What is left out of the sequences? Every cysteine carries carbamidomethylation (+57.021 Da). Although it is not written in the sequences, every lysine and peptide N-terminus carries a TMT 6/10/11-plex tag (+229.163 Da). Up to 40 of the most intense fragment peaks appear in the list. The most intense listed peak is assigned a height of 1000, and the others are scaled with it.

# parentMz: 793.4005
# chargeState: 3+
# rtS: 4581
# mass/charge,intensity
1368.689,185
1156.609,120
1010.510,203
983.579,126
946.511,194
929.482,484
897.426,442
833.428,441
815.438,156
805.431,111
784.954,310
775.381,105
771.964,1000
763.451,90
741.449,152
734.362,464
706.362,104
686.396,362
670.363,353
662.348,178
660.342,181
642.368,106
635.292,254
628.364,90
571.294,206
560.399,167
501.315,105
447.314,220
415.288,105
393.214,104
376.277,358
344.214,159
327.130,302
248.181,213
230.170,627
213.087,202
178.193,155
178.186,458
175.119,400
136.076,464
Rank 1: M[Oxidation]EEVYLPDNINEGQVQVR
Match probability: 99%
Monoisotopic mass: 2377.1787 Da | Error: +0.4 ppm | Explained intensity: 56% | Cleavages seen: 10 of 17 | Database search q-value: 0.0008
Peak identities: immonium Y 136.076, y1 175.119, tag ion 230.170, int. PDN 327.130, y4 501.315, b3-CH4SO 571.294, b3 635.292, b4-CH4SO 670.363, y6 686.396, a4 706.362, b4 734.362, y7 815.438, b5-CH4SO 833.428, b5 897.426, y8 929.482, b6-CH4SO 946.511, b6 1010.510, y10 1156.609, y12 1368.689

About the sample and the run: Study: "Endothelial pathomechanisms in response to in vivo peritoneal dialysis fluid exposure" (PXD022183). This sample is of Homo sapiens origin. Protein cleavage by trypsin. Fragment spectra were generated by HCD and measured on Q Exactive.